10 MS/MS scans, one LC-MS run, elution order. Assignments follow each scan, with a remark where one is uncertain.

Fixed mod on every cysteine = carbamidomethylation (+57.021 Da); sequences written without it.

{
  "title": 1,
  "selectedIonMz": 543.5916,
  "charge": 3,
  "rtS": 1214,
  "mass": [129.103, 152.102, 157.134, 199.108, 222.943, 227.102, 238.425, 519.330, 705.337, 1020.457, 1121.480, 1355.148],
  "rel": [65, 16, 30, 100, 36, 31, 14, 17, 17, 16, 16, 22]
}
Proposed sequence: ALPEPTAEDEHTYR (weak, 60%) or anything else (weak, 40%)
Measured neutral mass: 1627.753 Da
Fragment annotation:
a2	157.13
y5	705.34
y8	1020.46
y9	1121.48

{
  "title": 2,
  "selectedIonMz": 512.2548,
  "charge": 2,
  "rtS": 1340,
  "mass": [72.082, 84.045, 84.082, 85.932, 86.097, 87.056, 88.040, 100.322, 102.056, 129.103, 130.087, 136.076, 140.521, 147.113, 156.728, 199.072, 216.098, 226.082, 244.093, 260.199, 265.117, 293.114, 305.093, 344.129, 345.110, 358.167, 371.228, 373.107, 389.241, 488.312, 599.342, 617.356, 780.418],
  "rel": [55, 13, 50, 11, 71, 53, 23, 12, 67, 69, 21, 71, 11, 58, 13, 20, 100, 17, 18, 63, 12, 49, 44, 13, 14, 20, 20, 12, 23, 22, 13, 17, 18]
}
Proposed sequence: NEYEVEIK (very strong, 99%)
Formula: C45H70N10O17 | Measured neutral mass: 1022.495 Da | Residues the ladder does not order: N1-E2
Fragment annotation:
V immonium	72.08
E-18 immonium	84.05
K-17 immonium	84.08
L/I immonium	86.10
a1	87.06
E immonium	102.06
y1-18	129.10
y1-17	130.09
Y immonium	136.08
y1	147.11
a2	216.10
b2-18	226.08
b2	244.09
y2	260.20
internal-EY-28	265.12
internal-EY	293.11
y3-18	371.23
y3	389.24
y4	488.31
y5-18	599.34
y5	617.36
y6	780.42

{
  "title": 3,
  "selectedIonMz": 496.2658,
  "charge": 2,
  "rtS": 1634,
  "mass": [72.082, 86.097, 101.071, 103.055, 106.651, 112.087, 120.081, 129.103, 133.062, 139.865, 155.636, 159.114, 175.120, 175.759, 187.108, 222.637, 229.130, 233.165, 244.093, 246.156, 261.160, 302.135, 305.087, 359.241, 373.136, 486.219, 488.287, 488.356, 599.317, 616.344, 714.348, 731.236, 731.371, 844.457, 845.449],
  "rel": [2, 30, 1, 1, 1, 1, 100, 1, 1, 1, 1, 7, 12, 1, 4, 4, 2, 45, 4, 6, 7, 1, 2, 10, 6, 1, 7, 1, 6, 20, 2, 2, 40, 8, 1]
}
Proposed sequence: FLDQEIAR (very strong, 99%)
Formula: C44H70N12O14 | Measured neutral mass: 990.517 Da | Residues the ladder does not order: none
Fragment annotation:
L/I immonium	86.10
Q immonium	101.07
R-17 immonium	112.09
F immonium	120.08
y1	175.12
y2-17	229.13
a2	233.17
internal-DQ	244.09
y2	246.16
b2	261.16
y3	359.24
internal-DQE	373.14
internal-LDQE	486.22
y4	488.29
y5-17	599.32
y5	616.34
y6-17	714.35
y6	731.37
y7	844.46

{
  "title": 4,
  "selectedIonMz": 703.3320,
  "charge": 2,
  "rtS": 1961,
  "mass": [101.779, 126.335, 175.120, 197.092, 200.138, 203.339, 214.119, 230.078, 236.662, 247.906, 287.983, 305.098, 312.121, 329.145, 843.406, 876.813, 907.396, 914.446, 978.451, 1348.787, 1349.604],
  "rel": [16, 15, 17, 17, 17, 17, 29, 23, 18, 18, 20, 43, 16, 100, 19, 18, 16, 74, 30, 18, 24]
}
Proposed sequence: VNDVANDWM[Oxidation]AVR (strong, 90%)
Formula: C59H92N18O20S | Measured neutral mass: 1404.649 Da | Residues the ladder does not order: V1-N2, N6-V11
Fragment annotation:
y1	175.12
b2-17	197.09
b2	214.12
internal-ND	230.08
b3-17	312.12
b3	329.15
y7	907.40
y8-64	914.45
y8	978.45

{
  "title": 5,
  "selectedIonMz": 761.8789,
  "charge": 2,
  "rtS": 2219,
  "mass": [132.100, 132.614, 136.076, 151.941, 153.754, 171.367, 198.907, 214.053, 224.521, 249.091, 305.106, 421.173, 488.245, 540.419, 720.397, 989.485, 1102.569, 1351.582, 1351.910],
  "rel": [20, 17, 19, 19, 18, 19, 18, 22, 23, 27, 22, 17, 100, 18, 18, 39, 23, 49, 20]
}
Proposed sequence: TM[Oxidation]TAISLSVDPESR (strong, 90%)
Formula: C62H107N17O25S | Measured neutral mass: 1521.743 Da | Residues the ladder does not order: T1-M2, T3-A4, S6-D10, P11-R14
Fragment annotation:
b2	249.09
b4	421.17
y4	488.25
y9	989.49
y10	1102.57

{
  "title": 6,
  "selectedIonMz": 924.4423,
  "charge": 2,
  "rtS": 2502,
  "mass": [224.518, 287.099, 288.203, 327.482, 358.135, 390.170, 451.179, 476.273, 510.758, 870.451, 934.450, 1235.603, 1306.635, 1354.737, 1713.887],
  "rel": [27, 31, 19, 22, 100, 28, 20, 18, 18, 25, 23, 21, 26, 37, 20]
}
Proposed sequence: NGDAIAAAETPVM[Oxidation]DELSK (strong, 90%)
Formula: C76H126N20O31S | Measured neutral mass: 1846.870 Da | Residues the ladder does not order: N1-D3, I5-A6, A8-T10, P11-D14, E15-K18
Fragment annotation:
b3	287.10
b4	358.14
y4	476.27
y8	934.45
y11	1235.60
y12	1306.64

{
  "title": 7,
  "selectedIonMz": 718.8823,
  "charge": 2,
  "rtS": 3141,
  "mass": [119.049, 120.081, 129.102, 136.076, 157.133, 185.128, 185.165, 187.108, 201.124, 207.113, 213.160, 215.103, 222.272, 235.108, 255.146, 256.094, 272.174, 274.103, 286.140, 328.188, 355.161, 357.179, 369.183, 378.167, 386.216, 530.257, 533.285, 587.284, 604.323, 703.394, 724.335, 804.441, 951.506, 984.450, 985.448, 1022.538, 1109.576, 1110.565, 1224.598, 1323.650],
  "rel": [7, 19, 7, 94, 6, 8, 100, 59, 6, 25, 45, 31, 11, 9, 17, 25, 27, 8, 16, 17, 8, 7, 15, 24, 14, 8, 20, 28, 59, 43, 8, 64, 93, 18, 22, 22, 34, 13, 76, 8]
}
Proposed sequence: IVDSAFTVAFNPR (very strong, 99%)
Formula: C66H101N17O19 | Measured neutral mass: 1435.750 Da | Residues the ladder does not order: I1-V2, P12-R13
Fragment annotation:
F immonium	120.08
a2	185.17
internal-VD-28	187.11
internal-TV	201.12
b2	213.16
internal-VD	215.10
y2-17	255.15
internal-DSA-18	256.09
y2	272.17
internal-DSA	274.10
b3	328.19
y3	386.22
y4	533.29
y5	604.32
y6	703.39
y7	804.44
y8	951.51
y9	1022.54
y10	1109.58
y11	1224.60

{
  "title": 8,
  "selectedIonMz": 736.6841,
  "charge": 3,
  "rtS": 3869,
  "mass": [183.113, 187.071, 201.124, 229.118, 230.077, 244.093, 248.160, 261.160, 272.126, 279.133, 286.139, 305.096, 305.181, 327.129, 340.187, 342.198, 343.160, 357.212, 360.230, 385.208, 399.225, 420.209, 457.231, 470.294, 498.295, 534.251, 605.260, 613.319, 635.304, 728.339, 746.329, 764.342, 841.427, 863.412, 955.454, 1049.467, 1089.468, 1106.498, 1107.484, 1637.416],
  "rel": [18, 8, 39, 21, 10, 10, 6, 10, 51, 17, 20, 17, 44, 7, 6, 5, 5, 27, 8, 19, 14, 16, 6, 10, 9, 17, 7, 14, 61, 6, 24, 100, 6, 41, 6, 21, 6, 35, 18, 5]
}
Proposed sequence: VGDLIDLDNFGGEVETNDGTK (very strong, 99%)
Formula: C93H146N24O38 | Measured neutral mass: 2207.030 Da | Residues the ladder does not order: V1-D3, L7-D8, N9-F10, G12-E13, T20-K21
Fragment annotation:
internal-GE	187.07
internal-DL-28	201.12
internal-DL	229.12
internal-DN	230.08
internal-GGE	244.09
y2	248.16
b3	272.13
internal-GDL	286.14
y3	305.18
internal-LDN	343.16
a4	357.21
b4	385.21
internal-GDLI	399.23
y4	420.21
internal-DLID	457.23
a5	470.29
b5	498.30
y5	534.25
b6	613.32
y6	635.30
y7-18	746.33
y7	764.34
b8	841.43
y8	863.41
y10	1049.47
y11-17	1089.47
y11	1106.50

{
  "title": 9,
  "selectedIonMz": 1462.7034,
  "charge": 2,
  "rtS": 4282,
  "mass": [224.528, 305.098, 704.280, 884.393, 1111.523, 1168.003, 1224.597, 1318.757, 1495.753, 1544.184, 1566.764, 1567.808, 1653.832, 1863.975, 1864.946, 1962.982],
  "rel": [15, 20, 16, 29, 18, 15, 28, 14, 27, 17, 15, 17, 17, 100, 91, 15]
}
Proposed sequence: TGNTTNDEDLPISAGTILNITTDEQYK (strong, 90%)
Formula: C123H198N32O50 | Measured neutral mass: 2923.392 Da | Residues the ladder does not order: T1-D7, E8-L10, P11-I12, G15-I17, N19-I20, T21-K27
Fragment annotation:
b7	704.28
y7	884.39
y9	1111.52
y10	1224.60
y13	1495.75
y14	1566.76
y15	1653.83
y17	1863.98

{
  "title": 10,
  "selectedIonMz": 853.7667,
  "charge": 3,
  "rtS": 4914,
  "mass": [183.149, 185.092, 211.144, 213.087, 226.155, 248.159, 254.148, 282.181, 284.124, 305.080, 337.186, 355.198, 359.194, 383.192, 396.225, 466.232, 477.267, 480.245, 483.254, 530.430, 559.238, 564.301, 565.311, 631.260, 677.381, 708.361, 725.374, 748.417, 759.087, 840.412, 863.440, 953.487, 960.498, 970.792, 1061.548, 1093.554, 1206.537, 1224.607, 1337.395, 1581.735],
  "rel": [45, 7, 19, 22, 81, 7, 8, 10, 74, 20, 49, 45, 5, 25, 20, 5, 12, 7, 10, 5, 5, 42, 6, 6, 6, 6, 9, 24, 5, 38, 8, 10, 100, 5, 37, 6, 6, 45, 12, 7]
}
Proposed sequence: [Acetyl]-SGPVPIANSLEDIYTPDALSTQTK (very strong, 99%)
Formula: C112H179N27O41 | Measured neutral mass: 2558.278 Da | Residues the ladder does not order: S1-P3, I6-I13, T21-Q22, T23-K24
Fragment annotation:
internal-PI-28	183.15
internal-PD-28	185.09
internal-PI	211.14
internal-PD	213.09
y2	248.16
internal-GPV	254.15
internal-PIA	282.18
b3	284.12
a4	355.20
y3-17	359.19
b4	383.19
internal-PIAN	396.23
y4	477.27
b5	480.25
internal-PIANS	483.25
y5	564.30
y6	677.38
y7	748.42
y8	863.44
y9	960.50
y10	1061.55
y11	1224.61

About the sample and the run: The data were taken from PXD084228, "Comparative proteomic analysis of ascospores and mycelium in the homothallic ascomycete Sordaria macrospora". Sample: Sordaria macrospora. Recorded for this sample: genotype: wild type; medium: SWG medium. The sample was digested using trypsin. Instrument used: Q Exactive HF. Fragmentation used: HCD.